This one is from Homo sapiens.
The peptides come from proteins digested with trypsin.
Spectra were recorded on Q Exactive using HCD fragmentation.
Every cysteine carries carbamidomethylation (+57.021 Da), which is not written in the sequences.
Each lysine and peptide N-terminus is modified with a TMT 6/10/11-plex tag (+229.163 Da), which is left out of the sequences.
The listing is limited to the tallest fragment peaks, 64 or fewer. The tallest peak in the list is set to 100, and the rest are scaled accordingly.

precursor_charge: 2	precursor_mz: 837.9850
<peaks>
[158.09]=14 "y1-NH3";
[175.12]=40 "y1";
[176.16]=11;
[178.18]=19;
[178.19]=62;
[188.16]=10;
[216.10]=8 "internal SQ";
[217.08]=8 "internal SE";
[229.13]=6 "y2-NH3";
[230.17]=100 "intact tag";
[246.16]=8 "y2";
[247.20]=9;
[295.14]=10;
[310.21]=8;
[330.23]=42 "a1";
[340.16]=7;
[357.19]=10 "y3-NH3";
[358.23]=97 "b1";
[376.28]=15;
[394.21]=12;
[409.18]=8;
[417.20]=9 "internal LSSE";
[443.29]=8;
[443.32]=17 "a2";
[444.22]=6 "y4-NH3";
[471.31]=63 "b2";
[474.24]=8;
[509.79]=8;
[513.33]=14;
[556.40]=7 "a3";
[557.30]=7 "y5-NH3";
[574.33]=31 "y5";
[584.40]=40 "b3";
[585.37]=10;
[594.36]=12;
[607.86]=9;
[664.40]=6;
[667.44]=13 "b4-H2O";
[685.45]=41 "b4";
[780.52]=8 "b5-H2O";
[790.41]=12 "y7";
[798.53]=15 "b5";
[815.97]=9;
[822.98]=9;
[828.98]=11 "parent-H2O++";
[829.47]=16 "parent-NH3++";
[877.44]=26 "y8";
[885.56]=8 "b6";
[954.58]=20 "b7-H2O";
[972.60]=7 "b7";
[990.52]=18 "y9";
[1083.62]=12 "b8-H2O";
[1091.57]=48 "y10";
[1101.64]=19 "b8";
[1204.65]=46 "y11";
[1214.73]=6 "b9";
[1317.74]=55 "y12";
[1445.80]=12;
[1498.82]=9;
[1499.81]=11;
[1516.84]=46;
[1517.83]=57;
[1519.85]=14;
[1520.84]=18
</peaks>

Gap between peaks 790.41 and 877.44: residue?
The residue mass of serine (S) is 87.03, which matches the gap of 87.03.

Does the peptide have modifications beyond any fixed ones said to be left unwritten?
None to report.

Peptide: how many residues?
13 amino acid residues.

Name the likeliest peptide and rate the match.
QLLTLSSELSQAR, near certain

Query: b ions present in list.
b1, b2, b3, b4, b5, b6, b7, b8 and b9.

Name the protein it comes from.
Ezrin (EZR, P15311), residues 530 to 542.

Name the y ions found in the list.
y1, y2, y5, y7, y8, y9, y10, y11 and y12.

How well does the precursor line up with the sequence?
The theoretical value, m/z 837.9830, yields a relative error of +2.4 ppm.